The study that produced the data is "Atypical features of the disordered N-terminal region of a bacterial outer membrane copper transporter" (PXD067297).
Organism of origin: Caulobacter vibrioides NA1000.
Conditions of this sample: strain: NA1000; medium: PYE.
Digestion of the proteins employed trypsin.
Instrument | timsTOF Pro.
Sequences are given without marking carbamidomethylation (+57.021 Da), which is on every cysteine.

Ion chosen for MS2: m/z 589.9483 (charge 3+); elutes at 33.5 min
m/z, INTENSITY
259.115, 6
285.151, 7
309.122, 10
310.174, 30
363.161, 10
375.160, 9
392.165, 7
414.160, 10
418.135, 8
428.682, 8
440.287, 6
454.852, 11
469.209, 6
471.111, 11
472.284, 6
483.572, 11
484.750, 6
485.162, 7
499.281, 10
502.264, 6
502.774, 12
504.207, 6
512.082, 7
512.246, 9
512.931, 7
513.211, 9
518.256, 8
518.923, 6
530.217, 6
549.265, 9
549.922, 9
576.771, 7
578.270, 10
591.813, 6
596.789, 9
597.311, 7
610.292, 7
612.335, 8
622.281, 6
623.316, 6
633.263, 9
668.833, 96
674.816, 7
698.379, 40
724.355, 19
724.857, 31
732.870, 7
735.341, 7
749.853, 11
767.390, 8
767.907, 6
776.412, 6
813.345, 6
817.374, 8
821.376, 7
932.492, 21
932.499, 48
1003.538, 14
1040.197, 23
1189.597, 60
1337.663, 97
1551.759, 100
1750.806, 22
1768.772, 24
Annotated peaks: 310.174 (y2), 698.379 (y6), 932.499 (y8), 1003.538 (y9), 502.264 (y9++), 1189.597 (y11), 668.833 (y12++), 732.870 (y13++), 1551.759 (y14), 724.355 (y13-NH3++), 767.390 (y14-H2O++), 414.160 (b4-H2O), 724.857 (y13-NH3++ isotope)
Suggested sequence: SESQFGEAPHFLGAYK - 0.99
Molecular formula: C81H114N20O25 | Mass error: -1.9 ppm | Backbone bonds with an ion: 8 of 15 | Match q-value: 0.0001 | Protein match: LPS-assembly protein LptD (lptD, A0A0H3CA88) | Protein's organism: Caulobacter vibrioides | Observed mass: 1766.823 Da | Order not shown by the fragments: S1-E2, G6-E7, P9-H10, F11-A14, Y15-K16